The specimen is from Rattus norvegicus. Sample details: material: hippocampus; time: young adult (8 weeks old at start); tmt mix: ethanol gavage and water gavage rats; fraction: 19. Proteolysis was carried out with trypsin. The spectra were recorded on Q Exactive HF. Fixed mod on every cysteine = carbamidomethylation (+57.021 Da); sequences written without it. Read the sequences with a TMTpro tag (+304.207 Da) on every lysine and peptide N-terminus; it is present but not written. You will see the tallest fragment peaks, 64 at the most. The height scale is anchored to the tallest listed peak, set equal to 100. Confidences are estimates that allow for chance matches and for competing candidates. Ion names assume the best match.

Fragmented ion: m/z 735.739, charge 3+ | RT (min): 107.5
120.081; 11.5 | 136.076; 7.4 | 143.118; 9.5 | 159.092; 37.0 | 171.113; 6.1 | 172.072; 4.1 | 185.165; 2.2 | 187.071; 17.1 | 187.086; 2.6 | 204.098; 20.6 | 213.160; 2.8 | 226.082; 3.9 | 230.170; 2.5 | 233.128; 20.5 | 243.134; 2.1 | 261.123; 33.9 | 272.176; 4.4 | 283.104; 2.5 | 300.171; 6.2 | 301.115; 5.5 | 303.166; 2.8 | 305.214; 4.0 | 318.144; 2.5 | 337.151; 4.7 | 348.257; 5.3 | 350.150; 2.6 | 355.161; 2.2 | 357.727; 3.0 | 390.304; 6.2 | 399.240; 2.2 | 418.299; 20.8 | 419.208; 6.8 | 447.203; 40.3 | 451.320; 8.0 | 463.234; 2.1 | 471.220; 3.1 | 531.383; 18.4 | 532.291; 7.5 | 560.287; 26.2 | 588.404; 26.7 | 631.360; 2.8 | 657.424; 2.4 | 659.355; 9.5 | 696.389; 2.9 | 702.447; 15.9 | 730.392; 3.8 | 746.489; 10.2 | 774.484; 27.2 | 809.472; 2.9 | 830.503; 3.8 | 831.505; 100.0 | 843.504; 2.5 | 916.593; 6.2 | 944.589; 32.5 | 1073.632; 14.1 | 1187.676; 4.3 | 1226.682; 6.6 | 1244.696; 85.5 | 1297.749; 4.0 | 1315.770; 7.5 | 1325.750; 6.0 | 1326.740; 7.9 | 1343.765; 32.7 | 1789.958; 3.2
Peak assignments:
ion	m/z
y2+ +AN	204.098
y3+ +V	303.166
b1+ +I	418.299
b2+ +L	531.383
b3+ +G	588.404
b4+ +W	774.484
b5+ +G	831.505
b6+ +I	944.589
b7+ +E	1073.632
b8+ +N	1187.676
b9+ +G	1244.696
b10+ +V	1343.765
b13+ +PYW	1789.958
y2-NH3+	187.071
b9-H2O+	1226.682
b10-H2O+	1325.750
b10-NH3+	1326.740
a1+	390.304
a4+	746.489
a6+	916.593
a10+	1315.770
int(LG-CO)	143.118
int(LG)	171.113
int(NG)	172.072
int(LV-CO)	185.165
int(LV)	213.160
int(PY-CO)	233.128
int(IE)	243.134
int(PY)	261.123
int(WL-CO)	272.176
int(ENG-H2O)	283.104
int(WL)	300.171
int(ENG)	301.115
int(YW)	350.150
int(WLV)	399.240
int(PYW)	447.203
int(YWL)	463.234
int(PYWL)	560.287
int(PYWLV)	659.355
int(PYWLVA)	730.392
imm(Y)	136.076
imm(W)	159.092
tag ion	305.214
Best candidate: ILGWGIENGVPYWLVAN
Chance of being right: 0.99
Other candidates: none close
Molecular formula: C100[13C]7H158N22[15N]2O26
Explained intensity: 87%
Backbone bonds with an ion: 13 of 16
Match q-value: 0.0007
Protein's organism: Rattus norvegicus
Neutral mass: 2204.195 Da
Peptide ends: one end was not made by the enzyme
Residues the ladder does not order: P11-W13, A16-N17